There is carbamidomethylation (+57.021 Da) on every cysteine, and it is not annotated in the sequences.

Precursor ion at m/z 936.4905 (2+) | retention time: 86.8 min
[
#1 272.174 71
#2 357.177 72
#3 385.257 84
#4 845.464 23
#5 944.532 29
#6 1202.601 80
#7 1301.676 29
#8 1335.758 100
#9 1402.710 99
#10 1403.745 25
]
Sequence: LDQITVEEVMLTDIPR
ID confidence: 99%
Precursor error: -2.4 ppm; Intensity explained: 80%; Protein match: Cyclic di-AMP receptor B (darB, O31698); Protein's organism: Bacillus subtilis
Peak identities:
- y12, 1402.71
- y3, 385.26
- y10, 1202.60
- b3, 357.18
- y2, 272.17
- y11, 1301.68
- y8, 944.53
- y7, 845.46

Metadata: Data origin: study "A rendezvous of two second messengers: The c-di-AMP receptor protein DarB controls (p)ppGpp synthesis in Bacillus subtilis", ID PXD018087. The origin of the sample is Bacillus subtilis subsp. subtilis str. 168. Sample details: strain: 168; material: affinity pull-down eluate; extract: SDS-PAGE gel band, in-gel trypsin digest. Peptides were produced with trypsin as the protease. For these spectra the fragmentation method was HCD.